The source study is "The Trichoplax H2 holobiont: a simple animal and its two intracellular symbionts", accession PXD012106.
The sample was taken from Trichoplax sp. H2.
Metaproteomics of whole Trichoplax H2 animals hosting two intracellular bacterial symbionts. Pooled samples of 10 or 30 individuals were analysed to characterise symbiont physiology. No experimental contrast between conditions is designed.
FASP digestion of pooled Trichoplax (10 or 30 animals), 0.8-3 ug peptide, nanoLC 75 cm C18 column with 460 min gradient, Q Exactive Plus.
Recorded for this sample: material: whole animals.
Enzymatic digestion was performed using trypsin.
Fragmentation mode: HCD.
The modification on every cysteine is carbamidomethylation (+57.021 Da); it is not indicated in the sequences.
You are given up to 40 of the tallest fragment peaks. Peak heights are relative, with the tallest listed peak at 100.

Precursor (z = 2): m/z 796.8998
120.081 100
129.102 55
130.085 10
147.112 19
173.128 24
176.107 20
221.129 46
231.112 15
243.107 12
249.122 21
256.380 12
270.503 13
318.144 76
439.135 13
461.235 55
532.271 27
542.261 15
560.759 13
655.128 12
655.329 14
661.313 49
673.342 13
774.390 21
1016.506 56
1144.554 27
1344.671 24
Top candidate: FTSLQNQLEAGQEK
Confidence: 99%
PTMs: none | Calculated monoisotopic mass: 1591.7842 Da | Neutral mass: 1591.785 Da | Order taken from the database: F1-T2, S3-L4, N6-Q7, G11-E13
Fragment ions: [(120.081, "imm(F)"), (129.102, "y1-H2O"), (130.085, "y1-NH3"), (147.112, "y1"), (221.129, "a2"), (231.112, "b2-H2O"), (243.107, "QN internal"), (249.122, "b2"), (318.144, "b3-H2O"), (461.235, "y4"), (532.271, "y5"), (661.313, "y6"), (774.390, "y7"), (1016.506, "y9"), (1144.554, "y10"), (1344.671, "y12")]